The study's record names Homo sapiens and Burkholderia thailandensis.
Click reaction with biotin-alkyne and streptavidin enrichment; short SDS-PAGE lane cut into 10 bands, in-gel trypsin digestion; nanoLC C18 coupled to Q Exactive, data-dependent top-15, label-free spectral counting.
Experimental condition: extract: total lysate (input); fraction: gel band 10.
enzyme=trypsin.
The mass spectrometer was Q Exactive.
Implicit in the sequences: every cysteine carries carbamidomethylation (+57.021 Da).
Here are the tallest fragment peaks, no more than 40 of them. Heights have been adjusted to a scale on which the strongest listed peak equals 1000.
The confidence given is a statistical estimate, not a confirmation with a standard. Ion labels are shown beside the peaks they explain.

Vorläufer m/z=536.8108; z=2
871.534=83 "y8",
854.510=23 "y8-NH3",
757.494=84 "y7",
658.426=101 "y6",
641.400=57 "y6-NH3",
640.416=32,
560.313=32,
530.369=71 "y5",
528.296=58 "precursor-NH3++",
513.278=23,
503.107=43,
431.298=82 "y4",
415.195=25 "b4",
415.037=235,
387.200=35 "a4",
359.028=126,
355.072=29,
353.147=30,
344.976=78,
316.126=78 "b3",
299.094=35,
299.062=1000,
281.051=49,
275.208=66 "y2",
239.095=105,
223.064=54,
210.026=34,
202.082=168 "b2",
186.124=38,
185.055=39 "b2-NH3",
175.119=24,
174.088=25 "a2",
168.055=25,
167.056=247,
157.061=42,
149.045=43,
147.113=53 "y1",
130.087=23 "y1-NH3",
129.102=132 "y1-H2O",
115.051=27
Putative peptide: SNNVQVGVKK
Match confidence: very strong, 99%
PTMs: none
Formula: C45H81N15O15
Mass error: +3.2 ppm
Share of listed intensity explained: 34%
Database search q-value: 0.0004
Protein's organism: Burkholderia thailandensis
Observed mass: 1071.607 Da